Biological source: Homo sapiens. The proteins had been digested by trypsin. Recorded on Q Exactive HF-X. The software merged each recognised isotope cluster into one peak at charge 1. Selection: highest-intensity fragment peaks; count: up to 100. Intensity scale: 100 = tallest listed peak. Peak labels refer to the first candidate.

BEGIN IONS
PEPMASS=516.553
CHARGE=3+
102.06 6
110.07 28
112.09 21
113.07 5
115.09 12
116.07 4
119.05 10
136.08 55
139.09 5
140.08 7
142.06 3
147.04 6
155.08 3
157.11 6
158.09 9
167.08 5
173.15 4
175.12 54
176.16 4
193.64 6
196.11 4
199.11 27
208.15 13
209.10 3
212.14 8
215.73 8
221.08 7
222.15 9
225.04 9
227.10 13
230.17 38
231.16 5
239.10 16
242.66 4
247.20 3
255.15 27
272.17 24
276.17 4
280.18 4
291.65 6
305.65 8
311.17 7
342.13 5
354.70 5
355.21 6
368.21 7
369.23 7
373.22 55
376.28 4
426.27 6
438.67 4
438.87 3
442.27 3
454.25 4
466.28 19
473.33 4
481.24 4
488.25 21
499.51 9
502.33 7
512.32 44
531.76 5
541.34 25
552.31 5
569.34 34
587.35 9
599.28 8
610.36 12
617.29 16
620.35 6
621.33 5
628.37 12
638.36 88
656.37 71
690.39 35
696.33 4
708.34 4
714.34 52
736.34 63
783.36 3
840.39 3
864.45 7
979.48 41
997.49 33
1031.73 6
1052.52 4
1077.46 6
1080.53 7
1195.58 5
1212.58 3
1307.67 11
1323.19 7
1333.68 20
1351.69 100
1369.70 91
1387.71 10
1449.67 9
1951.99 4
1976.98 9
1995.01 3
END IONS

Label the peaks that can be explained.
175.12 = y1+ | 272.17 = y2+ | 373.22 = y3+ | 488.25 = y4+ | 617.29 = y5+ | 714.34 = y6+ | 193.64 = b1++ | 222.15 = b2++ | 305.65 = b3++ | 157.11 = y1-H2O+ | 158.09 = y1-NH3+ | 255.15 = y2-NH3+ | 355.21 = y3-H2O+ | 599.28 = y5-H2O+ | 696.33 = y6-H2O+ | 783.36 = y7-H3PO4+ | 840.39 = y8-H3PO4+ | 426.27 = b2-NH3+ | 512.32 = b3-H3PO4+ | 569.34 = b4-H3PO4+ | 736.34 = b5-H3PO4+ | 1077.46 = b8-H3PO4+ | 342.13 = int PED | 102.06 = immonium E | 112.09 = immonium R-NH3 | 230.17 = cleaved tag

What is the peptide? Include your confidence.
1. [TMT6plex]-RGS[Phospho]GS[Phospho]PEDTPR	99%